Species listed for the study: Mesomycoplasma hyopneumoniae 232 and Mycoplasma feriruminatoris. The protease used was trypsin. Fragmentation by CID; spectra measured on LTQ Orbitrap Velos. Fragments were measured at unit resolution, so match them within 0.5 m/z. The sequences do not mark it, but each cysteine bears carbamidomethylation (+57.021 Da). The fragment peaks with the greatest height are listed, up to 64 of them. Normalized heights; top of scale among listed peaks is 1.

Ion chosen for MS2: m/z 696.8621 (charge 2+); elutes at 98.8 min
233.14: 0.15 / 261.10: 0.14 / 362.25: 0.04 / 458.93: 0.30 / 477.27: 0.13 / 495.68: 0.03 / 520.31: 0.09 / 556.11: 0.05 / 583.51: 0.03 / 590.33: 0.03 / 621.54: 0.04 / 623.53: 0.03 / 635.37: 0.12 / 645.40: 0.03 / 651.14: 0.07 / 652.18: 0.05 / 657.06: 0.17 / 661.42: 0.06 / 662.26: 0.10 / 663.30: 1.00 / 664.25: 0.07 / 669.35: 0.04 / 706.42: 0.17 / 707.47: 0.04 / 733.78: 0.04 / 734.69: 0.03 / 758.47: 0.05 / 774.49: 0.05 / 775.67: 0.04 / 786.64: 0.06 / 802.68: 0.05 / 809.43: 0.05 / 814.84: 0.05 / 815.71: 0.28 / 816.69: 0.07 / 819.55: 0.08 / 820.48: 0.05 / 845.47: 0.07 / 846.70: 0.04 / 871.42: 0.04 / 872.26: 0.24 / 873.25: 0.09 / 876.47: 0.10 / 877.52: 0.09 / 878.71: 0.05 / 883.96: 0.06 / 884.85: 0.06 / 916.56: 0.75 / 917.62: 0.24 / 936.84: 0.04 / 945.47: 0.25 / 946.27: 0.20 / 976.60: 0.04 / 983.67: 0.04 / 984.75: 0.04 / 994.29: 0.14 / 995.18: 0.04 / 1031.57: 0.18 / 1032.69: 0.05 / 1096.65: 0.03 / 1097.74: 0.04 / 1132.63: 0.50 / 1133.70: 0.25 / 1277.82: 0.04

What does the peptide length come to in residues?
Number of residues: 12.

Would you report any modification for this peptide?
Modifications to report: none.

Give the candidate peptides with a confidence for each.
* FITDPIADMLTR, probability 99%

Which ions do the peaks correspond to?
233.14 a2, 261.10 b2, 362.25 b3, 458.93 y8++, 477.27 b4, 520.31 y4, 623.53 y11++, 635.37 y5, 669.35 b6-H2O, 706.42 y6, 707.47 y6 isotope, 758.47 b7, 819.55 y7, 820.48 y7 isotope, 845.47 a8, 916.56 y8, 917.62 y8 isotope, 976.60 a9, 1031.57 y9, 1032.69 y9 isotope, 1132.63 y10, 1133.70 y10 isotope

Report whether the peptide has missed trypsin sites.
No.